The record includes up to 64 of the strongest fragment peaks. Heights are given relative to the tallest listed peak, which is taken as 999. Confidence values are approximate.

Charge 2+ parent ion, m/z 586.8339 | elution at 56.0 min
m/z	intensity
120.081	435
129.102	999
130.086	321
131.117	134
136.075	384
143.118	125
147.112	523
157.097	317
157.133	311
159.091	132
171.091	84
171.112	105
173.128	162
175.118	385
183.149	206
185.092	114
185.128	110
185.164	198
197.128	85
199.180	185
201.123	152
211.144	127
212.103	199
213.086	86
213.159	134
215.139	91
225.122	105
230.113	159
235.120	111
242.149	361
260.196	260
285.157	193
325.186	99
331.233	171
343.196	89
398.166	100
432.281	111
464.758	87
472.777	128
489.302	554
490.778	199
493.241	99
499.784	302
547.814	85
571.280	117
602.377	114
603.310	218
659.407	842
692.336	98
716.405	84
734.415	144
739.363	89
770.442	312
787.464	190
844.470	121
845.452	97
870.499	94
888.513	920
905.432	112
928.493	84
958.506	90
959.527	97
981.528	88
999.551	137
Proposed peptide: [Carbamyl]-LQTQGLGTALK
Probability: 99%
Modifications: carbamylation on the N-terminus
Calculated monoisotopic mass: 1171.6561 Da
Intensity explained: 56%
Cleavages seen: 10 of 10
Precursor neutral mass: 1171.653 Da
Order not shown by the fragments: none
Annotation:
120.081	435	unknown
129.102	999	a1
130.086	321	y1-NH3
131.117	134	unknown
136.075	384	unknown
143.118	125	internal GL-CO
147.112	523	y1
157.097	317	b1
157.133	311	internal AL-CO
159.091	132	unknown
171.091	84	unknown
171.112	105	internal GL
173.128	162	unknown
175.118	385	unknown
183.149	206	unknown
185.092	114	unknown
185.128	110	internal AL
185.164	198	unknown
197.128	85	unknown
199.180	185	unknown
201.123	152	unknown
211.144	127	unknown
212.103	199	internal QT-H2O
213.086	86	unknown
213.159	134	unknown
215.139	91	unknown
225.122	105	unknown
230.113	159	internal QT
235.120	111	unknown
242.149	361	unknown
260.196	260	y2
285.157	193	b2
325.186	99	unknown
331.233	171	y3
343.196	89	internal LGTA
398.166	100	unknown
432.281	111	y4
464.758	87	unknown
472.777	128	unknown
489.302	554	y5
490.778	199	unknown
493.241	99	unknown
499.784	302	y10-H2O²⁺
547.814	85	unknown
571.280	117	b5
602.377	114	unknown
603.310	218	unknown
659.407	842	y7
692.336	98	unknown
716.405	84	unknown
734.415	144	unknown
739.363	89	unknown
770.442	312	y8-NH3
787.464	190	y8
844.470	121	unknown
845.452	97	unknown
870.499	94	y9-H2O
888.513	920	y9
905.432	112	unknown
928.493	84	unknown
958.506	90	unknown
959.527	97	unknown
981.528	88	unknown
999.551	137	y10-NH3

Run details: Species sampled: Homo sapiens. Recorded for this sample: run type: fraction series; strain: HEK293; material: cells; dose: 1 mg peptide; fraction: 04. Enzyme: trypsin. Fragmentation = HCD.